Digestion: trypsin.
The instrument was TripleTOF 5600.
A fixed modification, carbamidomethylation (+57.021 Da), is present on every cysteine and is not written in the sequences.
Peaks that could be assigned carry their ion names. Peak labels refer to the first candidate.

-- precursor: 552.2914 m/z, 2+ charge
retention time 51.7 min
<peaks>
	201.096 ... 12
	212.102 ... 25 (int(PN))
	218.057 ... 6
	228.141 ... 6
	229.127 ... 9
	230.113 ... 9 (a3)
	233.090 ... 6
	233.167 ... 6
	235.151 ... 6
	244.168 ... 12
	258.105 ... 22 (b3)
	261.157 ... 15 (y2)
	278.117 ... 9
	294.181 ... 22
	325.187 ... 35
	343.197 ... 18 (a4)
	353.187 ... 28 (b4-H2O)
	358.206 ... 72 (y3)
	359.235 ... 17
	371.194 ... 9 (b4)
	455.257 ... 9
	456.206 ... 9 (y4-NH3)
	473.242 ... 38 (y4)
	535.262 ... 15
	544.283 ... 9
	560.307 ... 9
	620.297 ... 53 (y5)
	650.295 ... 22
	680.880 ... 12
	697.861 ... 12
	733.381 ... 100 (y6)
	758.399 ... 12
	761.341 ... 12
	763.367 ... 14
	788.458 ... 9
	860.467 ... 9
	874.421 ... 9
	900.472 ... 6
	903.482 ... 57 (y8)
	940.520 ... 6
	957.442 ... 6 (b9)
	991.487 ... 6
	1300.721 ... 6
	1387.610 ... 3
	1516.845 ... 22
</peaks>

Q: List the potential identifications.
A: EAGLLFDPNK (confident, 99%)

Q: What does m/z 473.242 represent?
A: m/z 473.242 = y4; the last 4 residues (DPNK), charge 1+.

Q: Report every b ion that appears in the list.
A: b3, b4 and b9.

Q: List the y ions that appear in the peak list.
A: y2, y3, y4, y5, y6 and y8.

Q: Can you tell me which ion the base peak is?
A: The signal at m/z 733.381 corresponds to y6, namely the last 6 residues (LFDPNK), charge 1+.